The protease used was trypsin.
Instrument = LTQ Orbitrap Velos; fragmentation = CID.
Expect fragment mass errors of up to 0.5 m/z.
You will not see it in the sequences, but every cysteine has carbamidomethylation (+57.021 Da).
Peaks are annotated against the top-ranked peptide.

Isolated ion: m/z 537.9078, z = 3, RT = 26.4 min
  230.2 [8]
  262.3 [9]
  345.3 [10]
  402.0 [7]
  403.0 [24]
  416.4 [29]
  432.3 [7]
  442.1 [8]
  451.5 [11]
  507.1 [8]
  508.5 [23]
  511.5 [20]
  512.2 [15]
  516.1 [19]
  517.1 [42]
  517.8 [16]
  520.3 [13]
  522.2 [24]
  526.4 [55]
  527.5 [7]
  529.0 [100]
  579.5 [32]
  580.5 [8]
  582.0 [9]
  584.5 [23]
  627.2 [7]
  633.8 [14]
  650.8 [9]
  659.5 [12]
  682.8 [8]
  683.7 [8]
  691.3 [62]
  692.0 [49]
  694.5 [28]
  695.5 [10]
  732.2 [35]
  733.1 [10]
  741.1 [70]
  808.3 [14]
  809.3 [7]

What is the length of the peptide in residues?
It has 13 residues.

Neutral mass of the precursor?
Take the m/z, subtract 1.00728, multiply what remains by 3, and you get 1610.702 Da.

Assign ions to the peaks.
y4 (416.4), y5 (579.5), y6 (694.5), y11(2+) (659.5), y12(2+) (741.1), b3 (432.3), b5(2+) (345.3), b6(2+) (403.0), b8(2+) (517.1), b10(2+) (627.2), b8-H2O(2+) (508.5), y5 M+1 (580.5), y6 M+1 (695.5)

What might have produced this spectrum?
* MYHQEDNDYGLVK - confident, 99%

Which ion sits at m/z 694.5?
The ion y6 accounts for m/z 694.5: the last 6 residues (DYGLVK), charge 1+.

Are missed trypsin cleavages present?
Missed cleavages: none.

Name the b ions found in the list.
b3, b5, b6, b8 and b10.